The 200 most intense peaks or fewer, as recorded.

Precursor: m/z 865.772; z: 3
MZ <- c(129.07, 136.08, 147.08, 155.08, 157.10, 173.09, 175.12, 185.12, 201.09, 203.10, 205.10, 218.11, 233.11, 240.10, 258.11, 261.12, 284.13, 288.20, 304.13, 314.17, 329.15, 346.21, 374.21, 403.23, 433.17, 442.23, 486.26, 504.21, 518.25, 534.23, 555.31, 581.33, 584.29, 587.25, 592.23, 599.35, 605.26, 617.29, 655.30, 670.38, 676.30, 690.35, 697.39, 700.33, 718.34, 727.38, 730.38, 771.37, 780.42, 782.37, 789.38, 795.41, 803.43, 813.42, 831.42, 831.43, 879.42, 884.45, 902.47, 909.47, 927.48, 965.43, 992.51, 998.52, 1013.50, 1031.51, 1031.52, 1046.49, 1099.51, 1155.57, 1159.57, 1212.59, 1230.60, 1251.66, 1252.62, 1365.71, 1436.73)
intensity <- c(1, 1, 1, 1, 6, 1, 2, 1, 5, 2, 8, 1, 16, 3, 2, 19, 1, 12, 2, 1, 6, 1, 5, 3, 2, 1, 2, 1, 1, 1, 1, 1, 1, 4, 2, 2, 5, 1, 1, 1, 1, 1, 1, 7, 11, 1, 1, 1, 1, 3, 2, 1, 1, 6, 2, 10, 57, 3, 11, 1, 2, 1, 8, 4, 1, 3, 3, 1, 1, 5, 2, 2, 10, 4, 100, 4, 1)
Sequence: TMAETALIAEQAIPYIPTYDDLR - confident, 99%
Modifications: none
Elemental formula: C116H183N27O38S
Matched intensity: 83%
Cleavages seen: 19 of 22
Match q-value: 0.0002
Neutral mass: 2594.294 Da
Residues the ladder does not order: T1-A3, T18-Y19
Ion assignments: 175.12 is y1; 288.20 is y2; 403.23 is y3; 518.25 is y4; 782.37 is y6; 879.42 is y7; 992.51 is y8; 1155.57 is y9; 1252.62 is y10; 1365.71 is y11; 1436.73 is y12; 304.13 is b3; 433.17 is b4; 534.23 is b5; 605.26 is b6; 718.34 is b7; 831.43 is b8; 902.47 is b9; 1031.51 is b10; 1159.57 is b11; 1230.60 is b12; 587.25 is b6-H2O; 700.33 is b7-H2O; 813.42 is b8-H2O; 884.45 is b9-H2O; 1013.50 is b10-H2O; 1212.59 is b12-H2O; 205.10 is a2; 690.35 is a7; 155.08 is internal-TA-H2O; 173.09 is internal-TA; 201.09 is internal-AE; 240.10 is internal-EQ-H2O; 258.11 is internal-EQ; 261.12 is internal-PY; 314.17 is internal-IAE; 329.15 is internal-AEQ; 374.21 is internal-IPY; 442.23 is internal-IAEQ; 592.23 is internal-PTYDD; 136.08 is imm Y

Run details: Peptides were generated by digestion with trypsin.